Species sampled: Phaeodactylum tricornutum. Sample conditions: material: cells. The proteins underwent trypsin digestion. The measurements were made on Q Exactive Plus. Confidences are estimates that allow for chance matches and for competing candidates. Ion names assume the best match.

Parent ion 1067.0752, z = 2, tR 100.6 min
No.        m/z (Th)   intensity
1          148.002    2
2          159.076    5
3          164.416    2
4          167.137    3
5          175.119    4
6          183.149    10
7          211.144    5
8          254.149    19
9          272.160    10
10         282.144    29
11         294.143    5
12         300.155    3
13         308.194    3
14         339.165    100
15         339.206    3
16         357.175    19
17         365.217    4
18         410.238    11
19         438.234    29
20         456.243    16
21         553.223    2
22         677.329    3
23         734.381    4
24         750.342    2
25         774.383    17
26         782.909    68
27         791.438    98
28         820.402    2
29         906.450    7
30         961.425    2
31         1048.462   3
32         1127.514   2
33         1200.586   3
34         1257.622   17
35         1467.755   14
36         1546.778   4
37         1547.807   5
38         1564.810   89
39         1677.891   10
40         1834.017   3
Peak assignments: 175.119 y1 +R; 791.438 y7; 1257.622 y11; 1467.755 y13 +PI; 734.381 y13²⁺; 1564.810 y14 +P; 782.909 y14²⁺; 1677.891 y15 +L; 300.155 b2 +E(+57.02)I; 357.175 b3 +G; 456.243 b4 +V; 282.144 b2-H2O; 339.165 b3-H2O; 438.234 b4-H2O; 159.076 a1; 272.160 a2; 183.149 int LP-CO; 211.144 int LP; 308.194 int LPP; 365.217 int PPIG; 677.329 int PIGFFD
Proposed sequence: E(+57.02)IGVLPPIGFFDPLGFTTR
Reliability: 55%
Close rivals: (+57.02)-EIGVLPPIGFFDPLGFTTR [15%]
These differ only in where the modification sits.
Measured neutral mass: 2132.136 Da